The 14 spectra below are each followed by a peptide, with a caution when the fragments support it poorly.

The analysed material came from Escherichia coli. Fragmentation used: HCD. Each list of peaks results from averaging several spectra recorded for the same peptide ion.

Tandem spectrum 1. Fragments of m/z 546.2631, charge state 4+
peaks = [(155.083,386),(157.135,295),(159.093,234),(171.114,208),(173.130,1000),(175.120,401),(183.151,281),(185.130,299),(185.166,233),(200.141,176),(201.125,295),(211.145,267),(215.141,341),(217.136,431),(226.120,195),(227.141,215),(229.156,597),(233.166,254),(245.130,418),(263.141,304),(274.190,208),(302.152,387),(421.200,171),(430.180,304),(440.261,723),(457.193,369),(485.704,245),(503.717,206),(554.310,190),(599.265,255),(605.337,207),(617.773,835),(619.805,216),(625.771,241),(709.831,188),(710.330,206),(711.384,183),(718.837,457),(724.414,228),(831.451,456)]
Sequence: RFMDDHGFLDIETPM[Oxidation]LTK
Match confidence: toss-up, 60%
Other candidates: none in contention
Matched peaks: {"430.180": "b7++", "503.717": "b8++", "605.337": "y5+", "617.773": "b10++"}

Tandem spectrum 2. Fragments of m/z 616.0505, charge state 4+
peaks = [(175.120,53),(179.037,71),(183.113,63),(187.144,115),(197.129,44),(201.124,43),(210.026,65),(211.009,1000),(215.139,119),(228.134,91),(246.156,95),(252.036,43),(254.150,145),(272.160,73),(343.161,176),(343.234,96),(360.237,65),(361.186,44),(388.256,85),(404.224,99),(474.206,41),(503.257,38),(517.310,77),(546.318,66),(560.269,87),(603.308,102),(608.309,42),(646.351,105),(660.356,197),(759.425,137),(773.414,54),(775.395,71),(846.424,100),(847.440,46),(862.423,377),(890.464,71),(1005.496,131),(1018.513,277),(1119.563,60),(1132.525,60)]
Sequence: SDENDAQIAERLTGVSEELGATR
Match confidence: very likely, 90%
Other candidates: none in contention
Matched peaks: {"175.120": "y1+", "254.150": "internal LTG-H2O", "272.160": "internal LTG", "404.224": "y4+", "517.310": "y5+", "608.309": "y12-NH3++", "646.351": "y6+", "775.395": "y7+", "862.423": "y8+", "1018.513": "y10+", "1119.563": "y11+"}

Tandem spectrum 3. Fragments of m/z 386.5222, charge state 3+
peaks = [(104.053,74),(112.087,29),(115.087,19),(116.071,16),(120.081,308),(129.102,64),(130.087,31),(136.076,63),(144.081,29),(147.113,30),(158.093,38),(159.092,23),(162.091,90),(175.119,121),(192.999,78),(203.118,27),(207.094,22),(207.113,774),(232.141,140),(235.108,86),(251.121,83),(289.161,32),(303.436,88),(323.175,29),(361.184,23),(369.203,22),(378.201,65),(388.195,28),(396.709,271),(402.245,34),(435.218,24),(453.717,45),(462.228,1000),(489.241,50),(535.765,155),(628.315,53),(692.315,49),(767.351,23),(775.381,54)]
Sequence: SFMFRQEGR
Match confidence: near certain, 99%
Other candidates: none in contention
Matched peaks: {"104.053": "immonium M", "112.087": "immonium R-NH3", "120.081": "immonium F", "158.093": "y1-NH3+", "175.119": "y1+", "207.113": "a2+", "232.141": "y2+", "235.108": "b2+", "323.175": "y5++", "361.184": "y3+", "388.195": "y6-NH3++", "396.709": "y6++", "435.218": "internal MFR", "453.717": "y7-NH3++", "462.228": "y7++", "489.241": "y4+", "535.765": "y8++", "628.315": "y5-NH3+", "775.381": "y6-NH3+"}

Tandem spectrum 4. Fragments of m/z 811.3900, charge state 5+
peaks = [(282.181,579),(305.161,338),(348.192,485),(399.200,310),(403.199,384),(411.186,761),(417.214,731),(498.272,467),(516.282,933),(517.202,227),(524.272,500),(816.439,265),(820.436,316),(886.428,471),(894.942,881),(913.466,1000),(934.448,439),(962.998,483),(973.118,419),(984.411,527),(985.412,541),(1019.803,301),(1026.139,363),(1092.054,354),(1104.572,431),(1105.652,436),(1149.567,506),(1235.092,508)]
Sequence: SFISVIAGGFGTDGSSTGDDQEVGEHREITAEETAELLK
Match confidence: toss-up, 60%
Other candidates: none in contention
Matched peaks: {"348.192": "b3+", "417.214": "b4-H2O+", "516.282": "b5-H2O+", "820.436": "y14++", "886.428": "y24+++", "913.466": "y16++", "934.448": "y26+++", "962.998": "y17++", "1104.572": "y10+", "1235.092": "y22++"}

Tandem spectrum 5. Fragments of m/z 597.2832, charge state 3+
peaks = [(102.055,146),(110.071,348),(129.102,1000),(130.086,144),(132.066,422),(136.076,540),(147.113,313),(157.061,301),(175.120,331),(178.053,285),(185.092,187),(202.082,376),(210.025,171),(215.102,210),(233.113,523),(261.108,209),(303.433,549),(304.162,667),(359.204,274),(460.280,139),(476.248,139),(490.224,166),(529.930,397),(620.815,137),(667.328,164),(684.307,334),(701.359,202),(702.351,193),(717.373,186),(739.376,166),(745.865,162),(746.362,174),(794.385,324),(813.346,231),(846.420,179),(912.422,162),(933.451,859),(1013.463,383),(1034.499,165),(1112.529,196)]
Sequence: SN[Deamidated]PSYKVTVEGHADER
Match confidence: near certain, 99%
Other candidates: none in contention
Matched peaks: {"102.055": "immonium E", "110.071": "immonium H", "136.076": "immonium Y", "175.120": "y1+", "304.162": "y2+", "476.248": "internal PSYK", "490.224": "y4+", "529.930": "y14+++", "620.815": "y11++", "684.307": "y6+", "702.351": "y12++", "745.865": "y13++", "746.362": "y13++ M+1", "794.385": "y14++", "813.346": "y7+", "912.422": "y8+", "1013.463": "y9+", "1112.529": "y10+"}

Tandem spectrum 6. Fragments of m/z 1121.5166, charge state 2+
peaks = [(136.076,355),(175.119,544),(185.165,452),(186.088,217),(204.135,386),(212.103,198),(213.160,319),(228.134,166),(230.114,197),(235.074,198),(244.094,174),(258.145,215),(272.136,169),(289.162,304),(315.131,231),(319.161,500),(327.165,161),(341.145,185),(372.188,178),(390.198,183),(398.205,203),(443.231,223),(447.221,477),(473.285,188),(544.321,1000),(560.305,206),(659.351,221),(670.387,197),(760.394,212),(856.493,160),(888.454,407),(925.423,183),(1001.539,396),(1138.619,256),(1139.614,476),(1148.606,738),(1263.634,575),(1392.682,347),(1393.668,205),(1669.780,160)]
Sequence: SGLNAEN[Deamidated]YEN[Deamidated]FIQTDAAINR
Match confidence: very likely, 90%
Other candidates: SGLN[Deamidated]AENYEN[Deamidated]FIQTDAAINR, long shot, 5%
The fragments leave the site open.
Matched peaks for the first candidate: {"136.076": "immonium Y", "175.119": "y1+", "186.088": "internal NA", "212.103": "internal QT-H2O", "228.134": "internal LN", "230.114": "internal QT", "258.145": "b3+", "272.136": "y2-NH3+", "289.162": "y2+", "315.131": "internal NAE", "372.188": "b4+", "473.285": "y4+", "544.321": "y5+", "659.351": "y6+", "760.394": "y7+", "888.454": "y8+", "1001.539": "y9+", "1148.606": "y10+", "1263.634": "y11+", "1392.682": "y12+", "1393.668": "y12+ M+1"}

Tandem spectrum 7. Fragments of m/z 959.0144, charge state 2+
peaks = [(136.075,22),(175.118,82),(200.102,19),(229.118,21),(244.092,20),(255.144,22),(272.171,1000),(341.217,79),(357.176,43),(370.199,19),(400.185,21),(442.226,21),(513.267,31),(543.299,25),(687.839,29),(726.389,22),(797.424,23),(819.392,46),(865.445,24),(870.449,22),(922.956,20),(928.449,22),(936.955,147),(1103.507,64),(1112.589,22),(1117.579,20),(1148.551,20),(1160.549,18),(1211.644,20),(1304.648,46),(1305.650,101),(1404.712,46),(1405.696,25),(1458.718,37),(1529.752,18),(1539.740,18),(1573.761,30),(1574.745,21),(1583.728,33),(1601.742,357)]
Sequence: SEKTFLVEIGTEELPPK
Match confidence: very likely, 90%
Other candidates: none in contention
Matched peaks: {"341.217": "y3+", "870.449": "y8+", "1112.589": "y10+", "1211.644": "y11+"}

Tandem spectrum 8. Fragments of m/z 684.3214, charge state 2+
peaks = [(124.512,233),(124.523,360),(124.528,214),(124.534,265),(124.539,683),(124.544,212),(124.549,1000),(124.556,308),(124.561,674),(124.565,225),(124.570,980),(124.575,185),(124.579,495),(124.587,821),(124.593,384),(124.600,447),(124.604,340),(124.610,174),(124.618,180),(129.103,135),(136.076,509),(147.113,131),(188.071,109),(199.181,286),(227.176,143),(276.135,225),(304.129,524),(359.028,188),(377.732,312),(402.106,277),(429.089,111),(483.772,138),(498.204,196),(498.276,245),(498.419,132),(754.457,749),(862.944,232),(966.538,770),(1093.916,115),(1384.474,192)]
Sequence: S[Phospho]AYPDPQALIGR
Match confidence: toss-up, 55%
Other candidates: none in contention
Matched peaks: {"136.076": "immonium Y", "304.129": "b3-H3PO4+", "377.732": "y7++", "402.106": "b3+", "483.772": "y9++", "754.457": "y7+", "966.538": "y9+"}

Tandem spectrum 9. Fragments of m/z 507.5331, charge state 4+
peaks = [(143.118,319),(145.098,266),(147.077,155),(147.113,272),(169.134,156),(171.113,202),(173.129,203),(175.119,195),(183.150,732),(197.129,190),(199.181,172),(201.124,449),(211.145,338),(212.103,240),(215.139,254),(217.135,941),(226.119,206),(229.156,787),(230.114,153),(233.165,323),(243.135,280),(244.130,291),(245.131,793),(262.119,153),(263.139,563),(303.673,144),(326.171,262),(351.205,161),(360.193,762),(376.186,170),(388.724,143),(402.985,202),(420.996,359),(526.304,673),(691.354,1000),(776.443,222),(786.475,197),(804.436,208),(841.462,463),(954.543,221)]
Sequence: SLRNYGITAPIDVHLMVK
Match confidence: very likely, 90%
Other candidates: none in contention
Matched peaks: {"147.113": "y1+", "173.129": "a2+", "201.124": "b2+", "229.156": "y2-NH3+", "326.171": "internal PID", "351.205": "y9+++", "360.193": "y3-NH3+", "526.304": "y9++", "691.354": "b6+", "776.443": "a7+", "804.436": "b7+", "841.462": "y7+", "954.543": "y8+"}

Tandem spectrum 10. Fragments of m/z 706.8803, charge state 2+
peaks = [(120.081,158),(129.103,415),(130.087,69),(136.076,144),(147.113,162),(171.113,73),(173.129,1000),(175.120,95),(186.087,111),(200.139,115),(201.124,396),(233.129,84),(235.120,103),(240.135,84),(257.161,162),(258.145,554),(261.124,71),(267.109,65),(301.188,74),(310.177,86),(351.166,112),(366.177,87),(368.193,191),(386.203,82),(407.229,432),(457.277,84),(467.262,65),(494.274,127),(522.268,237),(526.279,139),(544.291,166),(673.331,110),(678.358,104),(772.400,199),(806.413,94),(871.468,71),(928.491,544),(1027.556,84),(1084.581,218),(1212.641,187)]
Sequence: SLGAGVGVVEHPYK
Match confidence: near certain, 99%
Other candidates: none in contention
Matched peaks: {"129.103": "y1-H2O+", "130.087": "y1-NH3+", "136.076": "immonium Y", "147.113": "y1+", "171.113": "internal LG", "173.129": "a2+", "186.087": "internal GAG", "201.124": "b2+", "233.129": "internal PY-CO", "235.120": "internal HP", "240.135": "b3-H2O+", "258.145": "b3+", "261.124": "internal PY", "267.109": "internal EH", "310.177": "y2+", "366.177": "internal VEH", "368.193": "b5-H2O+", "386.203": "b5+", "407.229": "y3+", "467.262": "b6-H2O+", "526.279": "y4-H2O+", "544.291": "y4+", "673.331": "y5+", "772.400": "y6+", "871.468": "y7+", "928.491": "y8+", "1027.556": "y9+", "1084.581": "y10+", "1212.641": "y12+"}

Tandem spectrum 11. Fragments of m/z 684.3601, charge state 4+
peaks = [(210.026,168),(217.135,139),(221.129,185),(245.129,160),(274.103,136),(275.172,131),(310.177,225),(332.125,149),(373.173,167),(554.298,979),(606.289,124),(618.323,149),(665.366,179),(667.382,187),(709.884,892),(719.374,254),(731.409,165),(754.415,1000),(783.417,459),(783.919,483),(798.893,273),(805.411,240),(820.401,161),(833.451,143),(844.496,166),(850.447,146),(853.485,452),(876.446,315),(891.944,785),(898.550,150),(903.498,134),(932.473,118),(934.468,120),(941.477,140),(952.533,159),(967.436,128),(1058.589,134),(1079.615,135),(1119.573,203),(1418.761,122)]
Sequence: SIDEQEDKPLKVEGVDVVSLPFYK
Match confidence: very likely, 90%
Other candidates: none in contention
Matched peaks: {"310.177": "y2+", "373.173": "internal EDK", "554.298": "y4+", "667.382": "y5+", "754.415": "y6+", "853.485": "y7+", "891.944": "b16++", "932.473": "b17-H2O++", "941.477": "b17++"}

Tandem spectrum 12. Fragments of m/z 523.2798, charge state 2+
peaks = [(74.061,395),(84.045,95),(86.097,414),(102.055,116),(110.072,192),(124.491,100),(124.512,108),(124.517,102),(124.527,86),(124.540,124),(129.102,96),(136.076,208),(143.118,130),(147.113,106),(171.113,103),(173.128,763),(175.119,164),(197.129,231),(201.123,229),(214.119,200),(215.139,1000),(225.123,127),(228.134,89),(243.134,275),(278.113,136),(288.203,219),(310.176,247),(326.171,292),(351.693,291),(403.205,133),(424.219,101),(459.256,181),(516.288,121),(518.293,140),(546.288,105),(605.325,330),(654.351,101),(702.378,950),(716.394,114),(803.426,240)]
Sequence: SLEGLSPTNK
Match confidence: very likely, 95%
Other candidates: none in contention
Matched peaks: {"74.061": "immonium T", "84.045": "immonium E-H2O", "86.097": "immonium L/I", "102.055": "immonium E", "129.102": "y1-H2O+", "147.113": "y1+", "173.128": "a2+", "201.123": "b2+", "459.256": "y4+", "546.288": "y5+", "716.394": "y7+"}
Likely also present: EITPSTELR, charge 2, m/z 523.28; its peaks: y1+ 175.119, b2+ 243.134, y2+ 288.203, y4+ 518.293, y5+ 605.325, y6+ 702.378, y7+ 803.426

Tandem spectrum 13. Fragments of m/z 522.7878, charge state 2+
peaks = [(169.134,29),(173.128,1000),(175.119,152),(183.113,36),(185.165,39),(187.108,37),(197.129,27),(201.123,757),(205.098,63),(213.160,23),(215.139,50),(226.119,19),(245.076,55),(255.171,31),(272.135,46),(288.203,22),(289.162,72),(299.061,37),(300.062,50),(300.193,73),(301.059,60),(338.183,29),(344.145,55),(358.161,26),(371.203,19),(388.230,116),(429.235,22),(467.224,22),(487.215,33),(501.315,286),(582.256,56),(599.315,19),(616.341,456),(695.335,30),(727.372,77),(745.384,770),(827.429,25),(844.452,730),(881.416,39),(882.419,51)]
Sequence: SLVEDLVNR
Match confidence: near certain, 99%
Other candidates: none in contention
Matched peaks: {"173.128": "a2+", "175.119": "y1+", "183.113": "b2-H2O+", "185.165": "internal LV-CO", "201.123": "b2+", "213.160": "internal LV", "245.076": "internal ED", "272.135": "y2-NH3+", "289.162": "y2+", "300.193": "b3+", "344.145": "internal VED", "358.161": "internal EDL", "371.203": "y3-NH3+", "388.230": "y3+", "429.235": "b4+", "501.315": "y4+", "599.315": "y5-NH3+", "616.341": "y5+", "727.372": "y6-H2O+", "745.384": "y6+", "827.429": "y7-NH3+", "844.452": "y7+"}

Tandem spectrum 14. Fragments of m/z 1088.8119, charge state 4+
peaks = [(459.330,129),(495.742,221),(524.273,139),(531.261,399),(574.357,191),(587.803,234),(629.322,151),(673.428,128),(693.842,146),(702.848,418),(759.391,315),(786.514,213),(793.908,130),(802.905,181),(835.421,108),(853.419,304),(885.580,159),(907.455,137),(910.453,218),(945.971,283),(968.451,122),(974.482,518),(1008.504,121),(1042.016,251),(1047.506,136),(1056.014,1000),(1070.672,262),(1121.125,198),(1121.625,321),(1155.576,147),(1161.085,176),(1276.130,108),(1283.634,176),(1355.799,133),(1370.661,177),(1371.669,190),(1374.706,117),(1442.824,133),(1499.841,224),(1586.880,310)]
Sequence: RISEETHHALTELSTN[Deamidated]AGYPITETLSGSGDLGQVLVDAIKK
Match confidence: very likely, 85%
Other candidates: none in contention
Matched peaks: {"459.330": "y4+", "495.742": "b8++", "531.261": "b9++", "574.357": "y5+", "587.803": "b10++", "629.322": "b11-H2O++", "673.428": "y6+", "693.842": "b12-H2O++", "702.848": "b12++", "759.391": "b13++", "786.514": "y7+", "793.908": "b14-H2O++", "802.905": "b14++", "853.419": "b7+", "885.580": "y8+", "1047.506": "b19-H2O++", "1121.125": "y22++", "1121.625": "y22++ M+1", "1355.799": "y13+", "1442.824": "y14+", "1499.841": "y15+", "1586.880": "y16+"}